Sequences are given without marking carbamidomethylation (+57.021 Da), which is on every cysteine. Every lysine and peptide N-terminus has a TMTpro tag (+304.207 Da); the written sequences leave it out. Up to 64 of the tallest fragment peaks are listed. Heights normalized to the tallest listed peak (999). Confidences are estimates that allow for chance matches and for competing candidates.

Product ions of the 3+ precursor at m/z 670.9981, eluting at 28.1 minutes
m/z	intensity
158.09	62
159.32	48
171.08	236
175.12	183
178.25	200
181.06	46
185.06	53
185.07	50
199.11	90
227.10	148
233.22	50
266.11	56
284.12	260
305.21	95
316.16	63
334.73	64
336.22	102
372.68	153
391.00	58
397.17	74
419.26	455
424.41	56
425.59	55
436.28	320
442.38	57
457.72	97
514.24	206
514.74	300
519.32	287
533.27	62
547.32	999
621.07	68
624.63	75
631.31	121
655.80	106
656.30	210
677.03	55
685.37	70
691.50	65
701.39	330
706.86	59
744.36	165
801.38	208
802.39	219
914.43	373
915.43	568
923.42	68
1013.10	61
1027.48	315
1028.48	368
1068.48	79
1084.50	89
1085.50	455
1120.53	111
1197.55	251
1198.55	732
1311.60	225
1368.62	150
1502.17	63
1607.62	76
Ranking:
- NQPGP(ox)P(ox)GP(ox)P(ox)GP(ox)P(ox)GSAGAR: fair
Observed mass: 2009.972 Da
Peak identities:
175.12 y1
631.31 y7
316.16 y7^2
744.36 y8
372.68 y8^2
801.38 y9
914.43 y10
457.72 y10^2
1027.48 y11
514.24 y11^2
1084.50 y12
1197.55 y13
655.80 y14^2
419.26 b1
547.32 b2
701.39 b4
158.09 y1-NH3
519.32 a2
171.08 internal-GP(ox)
199.11 internal-P(ox)P(ox)-CO
227.10 internal-P(ox)P(ox)
284.12 internal-GP(ox)P(ox)
397.17 internal-P(ox)P(ox)GP(ox)
305.21 whole tag
1028.48 y11 isotope

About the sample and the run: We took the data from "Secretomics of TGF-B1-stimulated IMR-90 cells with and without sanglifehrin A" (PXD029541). The sample was prepared from Homo sapiens. Conditions of this sample: strain: IMR-90; material: lung fibroblast culture supernatant (secretome); method: TMT multiplexed, Orbitrap Fusion Lumos; extract: tryptic peptides. Digest: trypsin.